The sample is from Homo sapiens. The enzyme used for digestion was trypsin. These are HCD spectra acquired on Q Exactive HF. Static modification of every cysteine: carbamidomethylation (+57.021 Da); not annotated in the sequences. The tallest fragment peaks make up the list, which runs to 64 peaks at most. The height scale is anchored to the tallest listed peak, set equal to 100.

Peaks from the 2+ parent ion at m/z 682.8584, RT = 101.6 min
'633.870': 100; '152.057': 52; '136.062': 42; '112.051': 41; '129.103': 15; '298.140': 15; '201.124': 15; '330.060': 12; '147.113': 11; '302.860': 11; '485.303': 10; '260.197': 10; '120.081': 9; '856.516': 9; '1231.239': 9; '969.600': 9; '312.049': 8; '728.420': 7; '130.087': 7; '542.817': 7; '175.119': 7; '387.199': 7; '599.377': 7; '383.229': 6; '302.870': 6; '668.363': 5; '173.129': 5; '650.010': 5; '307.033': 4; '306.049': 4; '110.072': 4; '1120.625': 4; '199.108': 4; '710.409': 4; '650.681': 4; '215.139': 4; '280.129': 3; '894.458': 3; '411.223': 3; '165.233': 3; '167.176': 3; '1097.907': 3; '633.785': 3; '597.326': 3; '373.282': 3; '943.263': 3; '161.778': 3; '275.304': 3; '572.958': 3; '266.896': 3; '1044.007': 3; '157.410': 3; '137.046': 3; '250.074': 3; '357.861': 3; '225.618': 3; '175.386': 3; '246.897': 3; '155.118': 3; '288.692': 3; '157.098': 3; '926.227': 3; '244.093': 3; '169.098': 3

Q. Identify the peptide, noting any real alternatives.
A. S[Phospho]LDIKEPEILK (confident)

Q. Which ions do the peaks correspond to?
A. 129.103 = y1-H2O, 130.087 = y1-NH3, 147.113 = y1, 260.197 = y2, 298.140 = b3-H3PO4, 373.282 = y3, 411.223 = b4-H3PO4, 485.303 = y8++, 542.817 = y9++, 599.377 = y5, 633.870 = parent-H3PO4++, 668.363 = b6-H3PO4, 710.409 = y6-H2O, 728.420 = y6, 856.516 = y7, 894.458 = b8-H3PO4, 969.600 = y8, 1120.625 = b10-H3PO4

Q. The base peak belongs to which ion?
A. At m/z 633.870 the ion is parent-H3PO4++, which denotes the whole peptide after loss of phosphoric acid.

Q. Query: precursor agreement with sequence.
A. Calculation gives m/z 682.8573, hence an error of +1.6 ppm.

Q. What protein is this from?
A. Testis-expressed protein 2 (TEX2, Q8IWB9), residues 538 to 548.

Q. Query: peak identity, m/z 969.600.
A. m/z 969.600 corresponds to y8, i.e. the last 8 residues (IKEPEILK), charge 1+.